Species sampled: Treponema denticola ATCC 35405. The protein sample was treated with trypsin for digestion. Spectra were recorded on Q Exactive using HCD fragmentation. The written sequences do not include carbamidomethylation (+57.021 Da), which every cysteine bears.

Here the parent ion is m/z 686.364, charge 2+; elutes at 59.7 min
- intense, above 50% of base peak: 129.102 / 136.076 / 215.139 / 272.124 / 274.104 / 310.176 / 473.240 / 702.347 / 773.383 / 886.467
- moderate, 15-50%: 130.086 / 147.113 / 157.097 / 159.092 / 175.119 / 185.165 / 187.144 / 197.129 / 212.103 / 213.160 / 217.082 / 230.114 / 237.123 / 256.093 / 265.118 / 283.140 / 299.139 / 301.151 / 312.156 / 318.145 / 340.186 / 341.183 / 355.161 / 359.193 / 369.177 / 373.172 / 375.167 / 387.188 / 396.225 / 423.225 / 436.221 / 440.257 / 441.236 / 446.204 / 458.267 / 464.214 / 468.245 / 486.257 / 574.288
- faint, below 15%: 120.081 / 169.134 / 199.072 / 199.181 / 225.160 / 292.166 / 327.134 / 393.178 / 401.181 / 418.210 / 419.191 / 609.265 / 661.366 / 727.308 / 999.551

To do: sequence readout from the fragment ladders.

At charge 2+, a precursor m/z of 686.364 gives a neutral mass of 1370.713 Da.

Start at 19.018 (water plus a proton) and follow the y series from the C-terminus:
y1 147.113: +128.095 = K
y2 310.176: +163.063 = Y
y3 473.240: +163.064 = Y
y4 574.288: +101.048 = T
y 702.347: +128.059 = a gap, perhaps Q, or A + G
y 773.383: +71.036 = A
y 886.467: +113.084 = L/I
y 999.551: +113.084 = L/I
From the last y ion up to MH+: 372.17 = tentatively W + W

b ions read from the N-terminal end; the starting point is a proton (1.007):
b 157.097: +156.090 = a gap, perhaps R, or G + V
b 272.124: +115.027 = D
b 373.172: +101.048 = T
b 486.257: +113.085 = L/I

The steps fix [156.090 Da]DTLLA[128.059 Da]TYYK, where a mass stands for residues that they leave open. L = Leu or Ile.

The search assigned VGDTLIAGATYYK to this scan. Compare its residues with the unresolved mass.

VG weighs 156.090, for the gap of 156.090.
GA weighs 128.059, for the gap of 128.059.
The peptide's calculated mass is 1370.708 Da.

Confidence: confident, 99%
What each peak is:
y7	773.383
y2	310.176
a2	129.102
int. GDT	274.104
imm(Y)	136.076
y6	702.347
y8	886.467
y3	473.240
b3	272.124
int. TL	215.139
int. GDT-18	256.093
y1	147.113
int. TL-28	187.144
y4	574.288
b2	157.097
int. GDTL	387.188
int. DT	217.082
b4-18	355.161
b4	373.172
y1-17	130.086
int. GAT	230.114
int. GAT-18	212.103
int. AGAT	301.151
int. YY-28	299.139
b5-18	468.245
int. TL-18	197.129
b5	486.257
int. TY	265.118
int. TY-28	237.123
y9	999.551
int. DT-18	199.072
y2-18	292.166
int. GATY	393.178
int. YY	327.134